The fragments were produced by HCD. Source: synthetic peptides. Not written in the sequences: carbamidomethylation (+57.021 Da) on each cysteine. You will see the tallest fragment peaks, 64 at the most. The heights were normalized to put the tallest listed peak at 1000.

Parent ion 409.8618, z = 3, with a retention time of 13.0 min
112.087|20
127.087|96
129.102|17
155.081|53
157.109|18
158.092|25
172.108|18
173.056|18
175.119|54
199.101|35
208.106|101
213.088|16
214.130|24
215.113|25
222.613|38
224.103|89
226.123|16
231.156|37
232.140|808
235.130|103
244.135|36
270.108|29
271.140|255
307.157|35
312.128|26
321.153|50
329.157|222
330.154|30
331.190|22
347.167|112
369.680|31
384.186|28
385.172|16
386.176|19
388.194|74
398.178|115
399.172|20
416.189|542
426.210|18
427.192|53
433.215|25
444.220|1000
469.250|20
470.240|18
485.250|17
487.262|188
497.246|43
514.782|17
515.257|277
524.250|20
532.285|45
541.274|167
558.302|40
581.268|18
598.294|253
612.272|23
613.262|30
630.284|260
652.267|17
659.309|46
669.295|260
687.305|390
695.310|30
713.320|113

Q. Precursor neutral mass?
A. 1226.564 Da [(m/z − 1.00728) × 3].

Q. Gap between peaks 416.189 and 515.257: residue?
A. A gap of 99.068 fits valine (V), residue mass 99.068.

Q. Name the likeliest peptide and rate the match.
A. RGDSVDGPPDGR - 99%

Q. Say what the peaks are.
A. 175.12 y1 | 232.14 y2 | 347.17 y3 | 444.22 y4 | 222.61 y4²⁺ | 541.27 y5 | 271.14 y5²⁺ | 598.29 y6 | 713.32 y7 | 214.13 b2 | 329.16 b3 | 416.19 b4 | 515.26 b5 | 630.28 b6 | 687.31 b7 | 157.11 y1-H2O | 158.09 y1-NH3 | 215.11 y2-NH3 | 426.21 y4-H2O | 427.19 y4-NH3 | 524.25 y5-NH3 | 581.27 y6-NH3 | 695.31 y7-H2O | 312.13 b3-NH3 | 398.18 b4-H2O | 497.25 b5-H2O | 612.27 b6-H2O | 613.26 b6-NH3 | 669.30 b7-H2O | 388.19 a4 | 487.26 a5 | 659.31 a7 | 127.09 int(GP-CO) | 155.08 int(GP) | 173.06 int(GD) | 213.09 int(PD) | 270.11 int(DGP) | 112.09 imm R-NH3

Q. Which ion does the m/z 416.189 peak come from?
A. m/z 416.189 is labelled b4, which refers to the first 4 residues (RGDS), charge 1+.